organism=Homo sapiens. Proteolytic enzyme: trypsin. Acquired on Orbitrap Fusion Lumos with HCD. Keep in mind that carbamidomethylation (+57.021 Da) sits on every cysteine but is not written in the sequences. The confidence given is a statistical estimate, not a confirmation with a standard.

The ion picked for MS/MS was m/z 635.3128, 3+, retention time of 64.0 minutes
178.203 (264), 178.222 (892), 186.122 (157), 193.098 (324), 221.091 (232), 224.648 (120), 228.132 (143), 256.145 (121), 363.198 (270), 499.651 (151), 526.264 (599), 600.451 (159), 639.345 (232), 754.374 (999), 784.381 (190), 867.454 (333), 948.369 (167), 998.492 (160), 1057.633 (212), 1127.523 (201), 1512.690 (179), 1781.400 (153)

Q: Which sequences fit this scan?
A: GYVQSK[GG]EMIDIYSTR [almost certain]

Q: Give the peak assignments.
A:
  363.20 y3+ +STR
  526.26 y4+ +Y
  639.35 y5+ +I
  754.37 y6+ +D
  867.45 y7+ +I
  998.49 y8+ +M
  1127.52 y9+ +E
  221.09 b2+ +GY
  784.38 y12-NH3++
  193.10 a2+
  228.13 internal VQ

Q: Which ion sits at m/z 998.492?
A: Assignment for m/z 998.492: y8+, i.e. the last 8 residues (MIDIYSTR), charge 1+.